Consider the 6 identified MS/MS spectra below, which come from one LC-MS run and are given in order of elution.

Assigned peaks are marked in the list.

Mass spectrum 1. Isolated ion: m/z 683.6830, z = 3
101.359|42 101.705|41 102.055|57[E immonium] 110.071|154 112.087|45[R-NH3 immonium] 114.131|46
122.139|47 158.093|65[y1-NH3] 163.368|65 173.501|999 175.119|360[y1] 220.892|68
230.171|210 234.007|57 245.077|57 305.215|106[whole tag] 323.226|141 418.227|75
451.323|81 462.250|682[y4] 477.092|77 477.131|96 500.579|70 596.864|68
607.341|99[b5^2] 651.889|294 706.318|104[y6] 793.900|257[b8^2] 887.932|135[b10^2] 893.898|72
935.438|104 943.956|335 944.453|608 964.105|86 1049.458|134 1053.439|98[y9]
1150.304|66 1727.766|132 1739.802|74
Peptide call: (tmtpro)-K(tmtpro)EESMEEDMGVR selected as M+1, 0.99
Organism: Mus musculus; Residues whose order the peaks leave open: K1-E3, S4-M5, E7-D8, M9-G10

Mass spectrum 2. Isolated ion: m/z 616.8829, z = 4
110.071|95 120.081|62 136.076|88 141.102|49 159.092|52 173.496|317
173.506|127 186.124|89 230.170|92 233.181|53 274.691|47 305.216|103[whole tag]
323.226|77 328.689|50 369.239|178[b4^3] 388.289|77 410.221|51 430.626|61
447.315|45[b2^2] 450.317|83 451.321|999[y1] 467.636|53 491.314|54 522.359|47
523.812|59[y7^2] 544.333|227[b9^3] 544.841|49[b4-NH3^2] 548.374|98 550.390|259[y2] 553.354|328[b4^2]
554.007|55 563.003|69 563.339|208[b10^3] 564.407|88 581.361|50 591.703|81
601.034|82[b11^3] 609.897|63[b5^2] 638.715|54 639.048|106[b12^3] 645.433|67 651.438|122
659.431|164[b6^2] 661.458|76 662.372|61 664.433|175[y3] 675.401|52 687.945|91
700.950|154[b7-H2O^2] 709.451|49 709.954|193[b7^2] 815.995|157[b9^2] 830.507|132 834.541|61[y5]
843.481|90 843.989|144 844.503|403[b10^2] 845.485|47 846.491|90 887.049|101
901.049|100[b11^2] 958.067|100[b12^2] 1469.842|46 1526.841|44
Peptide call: (tmtpro)-RK(tmtpro)PDIVTPN(deam)GLNVK(tmtpro), 0.98
Organism: Mus musculus; Residues whose order the peaks leave open: R1-K2, P3-D4, P8-N9

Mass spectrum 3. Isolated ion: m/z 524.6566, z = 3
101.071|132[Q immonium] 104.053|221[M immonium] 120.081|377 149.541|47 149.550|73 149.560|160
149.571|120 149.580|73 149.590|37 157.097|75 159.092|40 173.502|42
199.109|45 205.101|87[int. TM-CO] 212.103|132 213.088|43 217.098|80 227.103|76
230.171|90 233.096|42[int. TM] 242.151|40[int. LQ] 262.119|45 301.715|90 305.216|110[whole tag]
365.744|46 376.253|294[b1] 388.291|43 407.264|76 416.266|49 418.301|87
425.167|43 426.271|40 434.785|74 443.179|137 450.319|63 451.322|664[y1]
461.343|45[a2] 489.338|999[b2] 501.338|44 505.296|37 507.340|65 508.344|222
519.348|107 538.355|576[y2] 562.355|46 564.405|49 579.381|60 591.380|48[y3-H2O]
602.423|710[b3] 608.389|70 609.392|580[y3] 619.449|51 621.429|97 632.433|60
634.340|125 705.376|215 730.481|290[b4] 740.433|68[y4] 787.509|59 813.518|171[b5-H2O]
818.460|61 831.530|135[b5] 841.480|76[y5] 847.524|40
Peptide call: (tmtpro)-ALLQTMASK(tmtpro) selected as M+1, 0.99
Organism: Mus musculus; Residues whose order the peaks leave open: none

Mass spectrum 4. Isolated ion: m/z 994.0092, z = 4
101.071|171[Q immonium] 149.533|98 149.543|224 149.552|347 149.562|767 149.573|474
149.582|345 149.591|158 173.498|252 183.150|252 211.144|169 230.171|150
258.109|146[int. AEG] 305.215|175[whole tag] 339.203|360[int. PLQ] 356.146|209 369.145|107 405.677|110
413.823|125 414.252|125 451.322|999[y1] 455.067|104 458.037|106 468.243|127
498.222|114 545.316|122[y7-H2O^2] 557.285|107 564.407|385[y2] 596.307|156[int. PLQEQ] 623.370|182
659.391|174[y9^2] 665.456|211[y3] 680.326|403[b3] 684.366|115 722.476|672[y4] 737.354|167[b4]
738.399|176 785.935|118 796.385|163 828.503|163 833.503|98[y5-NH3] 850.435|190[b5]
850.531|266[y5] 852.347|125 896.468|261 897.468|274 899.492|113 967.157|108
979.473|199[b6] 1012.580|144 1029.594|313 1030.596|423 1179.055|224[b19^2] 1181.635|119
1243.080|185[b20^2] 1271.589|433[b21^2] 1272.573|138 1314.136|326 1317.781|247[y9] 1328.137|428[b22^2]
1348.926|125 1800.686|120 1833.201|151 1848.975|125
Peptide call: (tmtpro)-MEN(deam)GLEQAEGQVVLHGDEDQGIPLQEQGTLK(tmtpro) selected as M+1, 0.90
Organism: Mus musculus; Residues whose order the peaks leave open: M1-N3, Q7-D19, P23-E26

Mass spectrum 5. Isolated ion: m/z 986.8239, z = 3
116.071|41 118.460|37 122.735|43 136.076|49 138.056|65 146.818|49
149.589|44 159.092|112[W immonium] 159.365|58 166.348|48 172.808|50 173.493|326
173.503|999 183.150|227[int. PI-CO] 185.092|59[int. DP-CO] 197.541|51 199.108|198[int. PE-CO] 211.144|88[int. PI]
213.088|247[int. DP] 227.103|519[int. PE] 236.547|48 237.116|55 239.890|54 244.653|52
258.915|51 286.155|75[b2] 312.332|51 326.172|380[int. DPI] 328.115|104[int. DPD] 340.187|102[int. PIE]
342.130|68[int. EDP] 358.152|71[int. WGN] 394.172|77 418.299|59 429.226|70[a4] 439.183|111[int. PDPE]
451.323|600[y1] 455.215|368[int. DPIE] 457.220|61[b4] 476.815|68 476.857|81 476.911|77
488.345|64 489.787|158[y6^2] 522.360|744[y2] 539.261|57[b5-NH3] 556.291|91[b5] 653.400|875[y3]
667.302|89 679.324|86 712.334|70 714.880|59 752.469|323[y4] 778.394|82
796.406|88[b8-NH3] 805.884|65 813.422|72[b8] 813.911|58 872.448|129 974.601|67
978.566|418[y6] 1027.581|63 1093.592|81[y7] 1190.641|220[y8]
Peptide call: VWGNVGTVEWADPIEDPDPEVMAK(tmtpro), 0.90
Organism: Mus musculus; Residues whose order the peaks leave open: V1-W2, G3-N4, G6-V8, E9-D16, P19-E20

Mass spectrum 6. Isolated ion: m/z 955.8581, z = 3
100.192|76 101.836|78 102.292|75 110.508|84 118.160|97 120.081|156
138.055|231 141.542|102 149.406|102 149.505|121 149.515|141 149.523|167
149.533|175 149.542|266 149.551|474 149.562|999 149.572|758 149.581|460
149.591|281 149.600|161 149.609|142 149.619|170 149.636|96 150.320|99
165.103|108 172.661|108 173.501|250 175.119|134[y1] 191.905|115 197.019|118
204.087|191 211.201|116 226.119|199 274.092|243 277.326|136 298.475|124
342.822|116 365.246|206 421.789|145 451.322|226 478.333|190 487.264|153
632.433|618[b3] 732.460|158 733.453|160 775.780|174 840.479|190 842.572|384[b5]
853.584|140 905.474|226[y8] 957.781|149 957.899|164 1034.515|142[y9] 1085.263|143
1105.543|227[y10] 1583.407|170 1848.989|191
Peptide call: (tmtpro)-TLLPLLLESSTESAAEISSNSLER selected as M+1, 0.90
Organism: Mus musculus; Residues whose order the peaks leave open: T1-L3, P4-L5, L6-A14, I17-E23

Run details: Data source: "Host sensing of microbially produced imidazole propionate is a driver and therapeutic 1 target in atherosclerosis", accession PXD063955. Sample species: Mus musculus. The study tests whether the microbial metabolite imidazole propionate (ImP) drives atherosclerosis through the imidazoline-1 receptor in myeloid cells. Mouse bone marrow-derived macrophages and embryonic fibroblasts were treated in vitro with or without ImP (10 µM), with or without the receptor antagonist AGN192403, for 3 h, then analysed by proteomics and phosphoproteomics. Cleaved with trypsin. How were the spectra acquired? On Orbitrap Fusion, using HCD.